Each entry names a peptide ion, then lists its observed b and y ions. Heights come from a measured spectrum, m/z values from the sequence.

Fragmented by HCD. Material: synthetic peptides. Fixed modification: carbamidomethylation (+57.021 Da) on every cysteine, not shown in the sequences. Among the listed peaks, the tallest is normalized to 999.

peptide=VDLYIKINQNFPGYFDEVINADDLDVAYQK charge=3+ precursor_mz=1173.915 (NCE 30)
147.113 77 y1
215.103 119 b2
275.171 160 y2
328.187 225 b3
438.235 367 y3
491.250 267 b4
509.272 516 y4
604.334 121 b5
608.340 213 y5
723.367 186 y6
833.435 107 b14++
836.451 168 y7
845.513 308 b7
951.478 149 y8
1066.505 403 y9
1078.539 100 b18++
1086.510 337 y19++
1137.542 323 y10
1201.658 180 b10
1251.585 999 y11
1348.726 504 b11
1364.669 677 y12
1463.738 109 y13
1707.807 155 y15

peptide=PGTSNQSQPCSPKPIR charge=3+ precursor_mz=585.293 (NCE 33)
155.081 260 b2
175.119 139 y1
256.129 152 b3
305.705 128 y5++
343.161 85 b4
349.221 101 y6++
385.256 334 y3
429.237 45 y7++
457.204 128 b5
477.763 999 y8++
513.351 41 y4
541.792 45 y9++
610.404 578 y5
649.338 148 y11++
672.295 83 b7
697.436 304 y6
706.359 126 y12++
749.875 186 y13++
828.910 304 y15++
857.466 145 y7
954.519 973 y8
1082.578 60 y9
1169.609 75 y10

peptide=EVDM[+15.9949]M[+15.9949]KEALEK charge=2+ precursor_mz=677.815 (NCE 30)
147.113 936 y1
229.118 254 b2
276.155 622 y2
344.145 131 b3
389.239 281 y3
460.277 435 y4
491.181 44 b4
506.246 434 y8++
563.760 999 y9++
589.319 366 y5
613.294 287 y10++
717.414 314 y6
864.450 139 y7
895.354 52 b7
966.391 197 b8
1011.485 96 y8
1079.475 175 b9
1126.512 440 y9
1208.517 197 b10

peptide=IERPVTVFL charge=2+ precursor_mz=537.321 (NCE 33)
132.102 205 y1
243.134 16 b2
279.170 518 y2
298.182 12 b5++
348.706 45 b6++
398.240 27 b7++
399.235 98 b3
496.288 4 b4
595.356 61 b5
696.404 414 b6
795.472 999 b7
831.509 27 y7
942.541 290 b8
960.551 22 y8